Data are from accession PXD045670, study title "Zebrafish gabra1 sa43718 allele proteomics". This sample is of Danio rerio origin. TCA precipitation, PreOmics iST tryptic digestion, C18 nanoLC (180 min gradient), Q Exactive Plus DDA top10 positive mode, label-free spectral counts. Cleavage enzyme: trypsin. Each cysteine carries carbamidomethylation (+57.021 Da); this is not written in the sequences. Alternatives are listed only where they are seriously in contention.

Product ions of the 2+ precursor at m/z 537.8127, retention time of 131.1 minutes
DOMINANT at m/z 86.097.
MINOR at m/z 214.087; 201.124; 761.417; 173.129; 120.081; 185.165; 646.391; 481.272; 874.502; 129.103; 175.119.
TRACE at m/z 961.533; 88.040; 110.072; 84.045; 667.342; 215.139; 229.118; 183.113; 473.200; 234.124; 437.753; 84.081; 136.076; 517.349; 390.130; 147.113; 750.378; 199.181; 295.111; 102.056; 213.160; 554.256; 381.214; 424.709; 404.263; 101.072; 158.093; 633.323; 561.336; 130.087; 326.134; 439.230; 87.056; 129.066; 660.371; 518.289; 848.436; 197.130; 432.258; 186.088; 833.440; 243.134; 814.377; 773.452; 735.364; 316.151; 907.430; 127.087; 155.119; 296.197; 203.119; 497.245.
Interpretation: LSLDELTRK (prob. 99%)
Calculated mass: 1073.6081 Da
Mass error: +2.6 ppm
Cleavages seen: 7 of 8
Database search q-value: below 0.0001
Protein match: Sodium/potassium-transporting ATPase subunit alpha (atp1a1a.1, Q9DGL6)
Organism: Danio rerio
Measured neutral mass: 1073.611 Da
Residues the ladder does not order: T7-R8
Assignments: 84.045 = E-H2O immonium; 84.081 = K-NH3 immonium; 86.097 = L/I immonium; 88.040 = D immonium; 102.056 = E immonium; 129.103 = y1-H2O; 130.087 = y1-NH3; 147.113 = y1; 173.129 = a2; 183.113 = b2-H2O; 197.130 = int(LT-H2O); 201.124 = b2; 215.139 = int(LT); 229.118 = int(LD); 243.134 = int(EL); 296.197 = b3-H2O; 316.151 = int(SLD); 381.214 = y6^2; 404.263 = y3; 437.753 = y7^2; 481.272 = y8^2; 517.349 = y4; 646.391 = y5; 761.417 = y6; 874.502 = y7; 961.533 = y8
Likely interfering peptide: NFM[+15.9949]IDTYR, charge 2, m/z 538.25; its peaks: 175.119 = y1; 439.230 = y3; 554.256 = y4; 667.342 = y5; 814.377 = y6